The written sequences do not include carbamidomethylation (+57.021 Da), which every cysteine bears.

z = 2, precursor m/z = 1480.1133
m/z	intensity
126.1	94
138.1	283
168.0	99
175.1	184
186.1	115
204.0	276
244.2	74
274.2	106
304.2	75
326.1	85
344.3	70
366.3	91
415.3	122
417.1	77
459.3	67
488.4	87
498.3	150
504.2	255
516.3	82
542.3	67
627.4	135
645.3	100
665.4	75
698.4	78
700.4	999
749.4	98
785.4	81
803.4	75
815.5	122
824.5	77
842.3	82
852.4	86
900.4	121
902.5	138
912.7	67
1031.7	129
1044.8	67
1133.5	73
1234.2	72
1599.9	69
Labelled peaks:
175.1,y1
304.2,y2
415.3,b4
417.1,y3
488.4,a5
498.3,b5-H2O
504.2,y4
516.3,b5
627.4,b6-H2O
645.3,b6
700.4,y6
815.5,y7
842.3,b8-H2O
900.4,y17-H3PO4++
902.5,y8
1031.7,y9
1133.5,b11
1599.9,y15-H3PO4
Suggested sequence: TALETESQDSAEPSGS[+79.9663]EEESDPVSLER
Match confidence: tentative
Close rivals: TALETESQDSAEPS[+79.9663]GSEEESDPVSLER (tentative)
Protein's organism: Homo sapiens
Neutral mass: 2958.212 Da

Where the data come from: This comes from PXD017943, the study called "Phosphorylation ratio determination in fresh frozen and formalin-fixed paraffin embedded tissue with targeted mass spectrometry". The sample was sourced from Homo sapiens. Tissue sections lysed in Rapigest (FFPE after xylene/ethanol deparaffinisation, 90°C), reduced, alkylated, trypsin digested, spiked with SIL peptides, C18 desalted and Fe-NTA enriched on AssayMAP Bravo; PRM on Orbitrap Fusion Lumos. Conditions of this sample: material: formalin-fixed paraffin-embedded brain tissue; clinical group: glioblastoma multiforme. Note that the instrument was Orbitrap Fusion Lumos. Fragment tolerance: 0.5 m/z.